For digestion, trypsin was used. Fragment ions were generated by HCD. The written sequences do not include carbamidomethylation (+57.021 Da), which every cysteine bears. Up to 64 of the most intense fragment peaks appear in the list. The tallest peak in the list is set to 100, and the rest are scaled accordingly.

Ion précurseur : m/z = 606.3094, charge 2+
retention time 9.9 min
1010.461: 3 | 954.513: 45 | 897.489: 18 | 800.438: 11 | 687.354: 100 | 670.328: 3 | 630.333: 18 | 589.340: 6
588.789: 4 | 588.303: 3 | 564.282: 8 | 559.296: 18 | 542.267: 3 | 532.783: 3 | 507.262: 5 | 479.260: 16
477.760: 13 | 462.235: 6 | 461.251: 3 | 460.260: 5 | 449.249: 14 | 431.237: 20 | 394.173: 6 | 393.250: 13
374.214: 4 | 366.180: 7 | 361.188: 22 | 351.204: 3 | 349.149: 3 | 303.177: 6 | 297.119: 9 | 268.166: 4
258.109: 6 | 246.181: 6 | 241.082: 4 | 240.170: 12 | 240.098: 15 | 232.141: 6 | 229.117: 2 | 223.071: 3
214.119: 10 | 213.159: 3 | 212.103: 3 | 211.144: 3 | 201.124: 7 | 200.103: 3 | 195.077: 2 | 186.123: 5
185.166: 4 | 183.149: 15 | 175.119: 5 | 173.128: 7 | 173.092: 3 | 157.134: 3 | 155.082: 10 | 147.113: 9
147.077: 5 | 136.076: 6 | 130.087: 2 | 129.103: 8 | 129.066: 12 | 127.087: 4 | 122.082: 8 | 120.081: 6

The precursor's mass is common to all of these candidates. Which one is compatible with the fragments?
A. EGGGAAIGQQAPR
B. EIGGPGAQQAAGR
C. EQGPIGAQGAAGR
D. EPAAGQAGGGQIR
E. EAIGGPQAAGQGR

EQGPIGAQGAAGR (C). Matched b and y ions stand at 1 for A, 5 for B, 14 for C, 1 for D and 4 for E.

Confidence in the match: very strong
What each peak is: y1 (175.119) | y2 (232.141) | y3 (303.177) | y4 (374.214) | y5 (431.237) | y6 (559.296) | y7 (630.333) | y8 (687.354) | y9 (800.438) | y10 (897.489) | y10^2+ (449.249) | y11 (954.513) | y11^2+ (477.760) | b2 (258.109) | y6-17 (542.267) | y8-17 (670.328) | b2-18 (240.098) | b2-17 (241.082) | b3-18 (297.119) | b4-18 (394.173) | b5-18 (507.262) | b6-18 (564.282) | internal GP-28 (127.087) | internal GA (129.066) | internal GP (155.082) | internal PI-28 (183.149) | internal AQ (200.103) | internal PI (211.144) | internal GPI (268.166)